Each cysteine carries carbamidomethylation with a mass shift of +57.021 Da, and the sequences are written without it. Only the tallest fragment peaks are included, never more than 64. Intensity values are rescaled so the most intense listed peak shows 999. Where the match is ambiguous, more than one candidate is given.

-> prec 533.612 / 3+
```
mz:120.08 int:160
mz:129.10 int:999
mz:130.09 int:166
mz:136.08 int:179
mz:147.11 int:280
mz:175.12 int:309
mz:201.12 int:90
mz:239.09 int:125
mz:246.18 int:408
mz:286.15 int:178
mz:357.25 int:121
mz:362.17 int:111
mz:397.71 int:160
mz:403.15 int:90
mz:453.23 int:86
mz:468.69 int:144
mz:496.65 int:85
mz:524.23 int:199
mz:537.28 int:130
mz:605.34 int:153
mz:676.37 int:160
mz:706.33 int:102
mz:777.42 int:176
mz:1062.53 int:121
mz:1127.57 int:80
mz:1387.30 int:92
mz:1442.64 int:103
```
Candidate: KVDGHEGVTAMIDVK
Probability: 0.99
Share of listed intensity explained: 56%
Backbone bonds with an ion: 7 of 14
Taxon: Bacillus atrophaeus
Measured neutral mass: 1597.814 Da
Identified fragments: [(147.11, "y1 +K"), (246.18, "y2 +V"), (605.34, "y5 +MID"), (676.37, "y6 +A"), (777.42, "y7 +T"), (1062.53, "y10 +EGV"), (537.28, "b5"), (362.17, "b7++ +EG"), (129.10, "y1-H2O"), (130.09, "y1-NH3"), (453.23, "b9-H2O++")]

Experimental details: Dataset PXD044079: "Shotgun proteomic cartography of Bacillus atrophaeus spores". Sample origin: Bacillus atrophaeus ATCC 9372. Sample conditions: strain: ATCC 9372; material: spores; extract: SDS-PAGE single band, trypsin digest. Protein digestion was performed with trypsin. The instrument used was Q Exactive HF.